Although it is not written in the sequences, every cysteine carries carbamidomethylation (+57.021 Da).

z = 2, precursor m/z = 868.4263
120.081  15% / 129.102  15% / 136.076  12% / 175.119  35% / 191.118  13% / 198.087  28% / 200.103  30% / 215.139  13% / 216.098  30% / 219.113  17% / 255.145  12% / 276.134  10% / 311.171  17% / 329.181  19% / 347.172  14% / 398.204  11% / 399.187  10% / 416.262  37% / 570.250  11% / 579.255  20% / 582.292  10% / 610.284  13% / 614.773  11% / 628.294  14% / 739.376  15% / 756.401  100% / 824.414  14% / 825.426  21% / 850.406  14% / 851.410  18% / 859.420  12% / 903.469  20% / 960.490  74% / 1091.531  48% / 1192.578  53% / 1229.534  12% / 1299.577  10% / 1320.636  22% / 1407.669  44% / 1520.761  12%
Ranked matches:
  QSLSQTMGFPQDQIR (0.99)
Mods: none
Formula: C73H118N22O25S
Monoisotopic mass: 1734.8359 Da
Share of listed intensity explained: 69%
Protein: Ubiquitin carboxyl-terminal hydrolase 7 (USP7, Q93009)
Location: 607-621
Measured neutral mass: 1734.838 Da
Stretches of unproven order: Q1-S2, P10-D12, Q13-I14
Explained peaks:
imm F	120.081
y1	175.119
b2-H2O	198.087
b2	216.098
b3-H2O	311.171
b3	329.181
b4-H2O	398.204
b4-NH3	399.187
y3	416.262
int PQDQI	582.292
b6-NH3	628.294
y6-NH3	739.376
y6	756.401
parent-H2O 2+	859.420
y7	903.469
y8	960.490
y9	1091.531
y10	1192.578
y11	1320.636
y12	1407.669
y13	1520.761

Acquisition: Sample organism: Homo sapiens. Fragmented using HCD.